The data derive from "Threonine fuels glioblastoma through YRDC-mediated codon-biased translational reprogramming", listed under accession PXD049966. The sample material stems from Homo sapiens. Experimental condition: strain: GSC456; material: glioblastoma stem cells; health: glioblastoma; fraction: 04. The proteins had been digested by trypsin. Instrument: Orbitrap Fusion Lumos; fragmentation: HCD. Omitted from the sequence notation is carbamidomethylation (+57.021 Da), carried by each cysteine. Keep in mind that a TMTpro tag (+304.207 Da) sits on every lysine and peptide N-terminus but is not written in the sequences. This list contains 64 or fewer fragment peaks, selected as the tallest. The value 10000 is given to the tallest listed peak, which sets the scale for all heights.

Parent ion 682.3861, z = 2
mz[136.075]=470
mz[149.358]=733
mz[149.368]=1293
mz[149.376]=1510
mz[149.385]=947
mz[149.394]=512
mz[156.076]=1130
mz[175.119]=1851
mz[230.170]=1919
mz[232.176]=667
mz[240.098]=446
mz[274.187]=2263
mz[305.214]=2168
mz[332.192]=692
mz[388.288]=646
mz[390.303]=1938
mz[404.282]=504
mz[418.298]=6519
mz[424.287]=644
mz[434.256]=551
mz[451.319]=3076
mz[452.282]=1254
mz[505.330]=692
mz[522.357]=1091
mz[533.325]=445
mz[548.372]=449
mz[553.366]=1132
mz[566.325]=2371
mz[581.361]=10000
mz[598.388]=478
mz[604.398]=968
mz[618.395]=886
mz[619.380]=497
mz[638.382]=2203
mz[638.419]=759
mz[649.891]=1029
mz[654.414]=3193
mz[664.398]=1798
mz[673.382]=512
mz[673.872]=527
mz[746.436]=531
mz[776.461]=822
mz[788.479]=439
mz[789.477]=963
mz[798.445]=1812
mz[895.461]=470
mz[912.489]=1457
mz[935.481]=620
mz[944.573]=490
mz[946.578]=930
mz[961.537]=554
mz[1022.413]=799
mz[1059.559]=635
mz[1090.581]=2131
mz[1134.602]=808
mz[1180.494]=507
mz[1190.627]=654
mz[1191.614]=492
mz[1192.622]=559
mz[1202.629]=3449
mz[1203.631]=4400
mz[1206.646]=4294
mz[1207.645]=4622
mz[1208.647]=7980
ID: FNPLNAEVR
Reliability: 0.99
Runners-up: n/a
PTMs: only the fixed ones; Calculated monoisotopic mass: 1362.7580 Da; Matched intensity: 19%; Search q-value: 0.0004; Source protein: Leucine-rich repeat-containing protein 20 (LRRC20, Q8TCA0); Position in protein: 153-161; Species: Homo sapiens; Order taken from the database: P3-L4, N5-A6
Assignments: 175.119 -> y1; 274.187 -> y2; 798.445 -> y7; 912.489 -> y8; 452.282 -> b1; 566.325 -> b2; 776.461 -> b4; 961.537 -> b6; 1090.581 -> b7; 895.461 -> y8-17; 424.287 -> a1; 673.382 -> precursor-18^2; 673.872 -> precursor-17^2; 305.214 -> whole tag